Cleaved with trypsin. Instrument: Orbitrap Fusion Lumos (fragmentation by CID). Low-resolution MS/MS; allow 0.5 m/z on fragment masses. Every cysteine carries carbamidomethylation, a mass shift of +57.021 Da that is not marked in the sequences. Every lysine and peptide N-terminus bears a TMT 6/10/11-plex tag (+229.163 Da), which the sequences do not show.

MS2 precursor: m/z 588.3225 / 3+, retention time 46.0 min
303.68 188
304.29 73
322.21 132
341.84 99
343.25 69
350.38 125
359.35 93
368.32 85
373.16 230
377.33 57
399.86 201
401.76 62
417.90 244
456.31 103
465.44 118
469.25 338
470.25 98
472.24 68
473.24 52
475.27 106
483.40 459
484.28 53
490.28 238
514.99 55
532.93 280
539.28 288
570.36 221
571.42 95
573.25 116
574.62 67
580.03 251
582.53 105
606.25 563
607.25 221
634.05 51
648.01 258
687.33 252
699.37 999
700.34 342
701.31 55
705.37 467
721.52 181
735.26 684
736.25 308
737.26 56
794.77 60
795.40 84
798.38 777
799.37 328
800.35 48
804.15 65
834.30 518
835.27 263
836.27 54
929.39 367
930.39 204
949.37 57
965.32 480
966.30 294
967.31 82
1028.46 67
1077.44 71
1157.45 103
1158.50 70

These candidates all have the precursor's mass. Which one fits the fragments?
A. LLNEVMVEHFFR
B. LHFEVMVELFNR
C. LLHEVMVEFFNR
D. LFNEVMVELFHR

The answer is A. The matched b and y ions number 22 for A, 2 for B, 3 for C and 6 for D.

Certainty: secure
Peaks accounted for: y2 at 322.21, y3 at 469.25, y4 at 606.25, y4^2+ at 303.68, y5 at 735.26, y5^2+ at 368.32, y6 at 834.30, y6^2+ at 417.90, y7 at 965.32, y7^2+ at 483.40, y8^2+ at 532.93, b1 at 343.25, b4 at 699.37, b5 at 798.38, b6 at 929.39, b6^2+ at 465.44, b7 at 1028.46, b7^2+ at 514.99, b8 at 1157.45, b9^2+ at 648.01, b10^2+ at 721.52, b11^2+ at 795.40, b2 or b6-H2O^2+ at 456.31, b3 or b8-H2O^2+ at 570.36, prec-H2O^3+ at 582.53, y3 M+1 at 470.25, y4 M+1 at 607.25, b4 M+1 at 700.34, y5 M+1 at 736.25, b5 M+1 at 799.37, y6 M+1 at 835.27, b6 M+1 at 930.39, y7 M+1 at 966.30, b8 M+1 at 1158.50